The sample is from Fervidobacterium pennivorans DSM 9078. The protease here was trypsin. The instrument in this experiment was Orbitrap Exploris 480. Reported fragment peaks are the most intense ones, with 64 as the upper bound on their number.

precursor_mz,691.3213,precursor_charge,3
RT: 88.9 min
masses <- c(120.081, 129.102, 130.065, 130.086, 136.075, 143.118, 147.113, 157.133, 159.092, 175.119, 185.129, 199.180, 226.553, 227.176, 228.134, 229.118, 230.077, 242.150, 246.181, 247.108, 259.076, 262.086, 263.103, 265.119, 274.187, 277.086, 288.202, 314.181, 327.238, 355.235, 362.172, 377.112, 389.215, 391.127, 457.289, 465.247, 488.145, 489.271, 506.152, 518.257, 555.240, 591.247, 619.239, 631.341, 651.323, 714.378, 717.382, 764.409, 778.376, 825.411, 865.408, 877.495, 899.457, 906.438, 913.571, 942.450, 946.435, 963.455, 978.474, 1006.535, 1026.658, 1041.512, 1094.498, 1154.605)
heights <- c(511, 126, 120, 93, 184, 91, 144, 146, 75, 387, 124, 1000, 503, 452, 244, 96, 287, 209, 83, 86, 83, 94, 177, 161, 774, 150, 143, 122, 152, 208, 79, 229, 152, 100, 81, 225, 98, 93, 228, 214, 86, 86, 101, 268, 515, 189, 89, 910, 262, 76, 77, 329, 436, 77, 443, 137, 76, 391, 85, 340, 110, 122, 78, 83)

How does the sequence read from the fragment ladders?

Neutral precursor mass: 2070.942 Da, from m/z 691.3213 at charge 3+.

Here is the y series, read from the C-terminus and starting from water plus a proton (19.018):
y1 175.119: +156.101 = R
y2 274.187: +99.068 = V
y3 389.215: +115.028 = D
y4 518.257: +129.042 = E
y5 631.341: +113.084 = L/I
y6 778.376: +147.035 = M(+15.99)
y7 906.438: +128.062 = Q
y8 963.455: +57.017 = G
y9 1094.498: +131.043 = M
MH+ exceeds the last y ion by 977.45, corresponding to an unresolved gap

b ions, from the N-terminus, starting at a proton (1.007):
b2 227.176: +226.169 = possibly L/I + L/I
b4 489.271: +262.095 = perhaps D + F, or M + M (order unknown)
b6 717.382: +228.111 = perhaps D + L/I, or E + V, or M + P (order unknown)

The complement of y 1094.498 lies 261.08 from b 717.382: perhaps C(+57.02) + T, or M(+15.99) + N (order unknown)

Putting the steps together: <gap 226.169><gap 262.095><gap 228.111><gap 261.08>MGQM[Oxidation]LEDVR. This is not a full sequence. L is written for L/I.

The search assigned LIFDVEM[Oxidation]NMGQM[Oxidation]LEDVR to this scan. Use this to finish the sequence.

226.169: LI, 226.168 by calculation
262.095: FD, 262.095 by calculation
228.111: VE, 228.111 by calculation
261.08: M[Oxidation]N, 261.078 by calculation
The whole peptide comes to 2070.942 Da, against 2070.942 measured.

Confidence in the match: 95%
Peak identities:
175.12  y1 +R
274.19  y2 +V
389.22  y3 +D
518.26  y4 +E
631.34  y5 +L
778.38  y6 +M[Oxidation]
906.44  y7 +Q
963.46  y8 +G
1094.50  y9 +M
227.18  b2 +LI
489.27  b4 +FD
717.38  b6 +VE
714.38  y6-64
899.46  y8-64
946.44  y8-17
199.18  a2
362.17  int. FDV
391.13  int. EM[Oxidation]N
120.08  Imm-F
Further peaks fit a co-eluting peptide: AIGILPGVTITVVK [z=2] - y1 147.11, b2 185.13, b3 242.15, y2 246.18, b4 355.24, y9 913.57, y10 1026.66